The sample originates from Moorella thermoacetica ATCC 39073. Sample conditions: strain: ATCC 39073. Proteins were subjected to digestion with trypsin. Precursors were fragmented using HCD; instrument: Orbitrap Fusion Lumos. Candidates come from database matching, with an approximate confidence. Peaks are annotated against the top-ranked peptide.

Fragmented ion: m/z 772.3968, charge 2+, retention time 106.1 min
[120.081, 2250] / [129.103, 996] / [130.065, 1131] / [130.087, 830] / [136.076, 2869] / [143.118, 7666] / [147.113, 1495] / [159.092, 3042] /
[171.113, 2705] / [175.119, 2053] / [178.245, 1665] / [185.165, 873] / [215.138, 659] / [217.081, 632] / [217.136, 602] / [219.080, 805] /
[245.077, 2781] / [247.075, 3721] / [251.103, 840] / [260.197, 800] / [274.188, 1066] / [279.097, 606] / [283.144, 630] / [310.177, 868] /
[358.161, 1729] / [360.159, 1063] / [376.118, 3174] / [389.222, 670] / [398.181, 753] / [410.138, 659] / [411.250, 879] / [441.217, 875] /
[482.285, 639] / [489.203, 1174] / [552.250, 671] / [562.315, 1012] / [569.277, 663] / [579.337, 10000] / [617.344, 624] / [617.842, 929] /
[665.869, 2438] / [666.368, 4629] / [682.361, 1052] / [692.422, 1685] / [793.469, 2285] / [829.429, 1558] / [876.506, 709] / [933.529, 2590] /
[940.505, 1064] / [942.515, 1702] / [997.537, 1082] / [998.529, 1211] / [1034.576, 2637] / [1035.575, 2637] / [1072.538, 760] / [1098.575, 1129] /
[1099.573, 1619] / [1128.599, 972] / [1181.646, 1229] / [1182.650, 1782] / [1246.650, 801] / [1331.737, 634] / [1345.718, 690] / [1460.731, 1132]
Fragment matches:
  147.113 y1 +K
  310.177 y2 +Y
  441.217 y3 +M
  569.277 y4 +Q
  682.361 y5 +L
  829.429 y6 +F
  942.515 y7 +L
  1128.599 y8 +W
  129.103 y1-H2O
  130.087 y1-NH3
  552.250 y4-NH3
  398.181 b3-H2O
  120.081 imm. F
  136.076 imm. Y
  159.092 imm. W
Interpretation: WTQWLFLQMYK
Conf.: probable
PTMs: none
Formula: C77H106N16O16S
Monoisotopic mass: 1542.7693 Da
Precursor error: +6.3 ppm
Matched intensity: 20%
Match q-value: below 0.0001
Precursor neutral mass: 1542.779 Da
Residues whose order the peaks leave open: W1-Q3
Looks chimeric with: AVMDELMDYFTGM[Oxidation]TLPAHVR/3 at m/z 771.70, with b2 171.113, y1 175.119, y2 274.188, y3 411.250, y4 482.285, y5 579.337, y6 692.422, y7 793.469, y8 940.505, y10 1098.575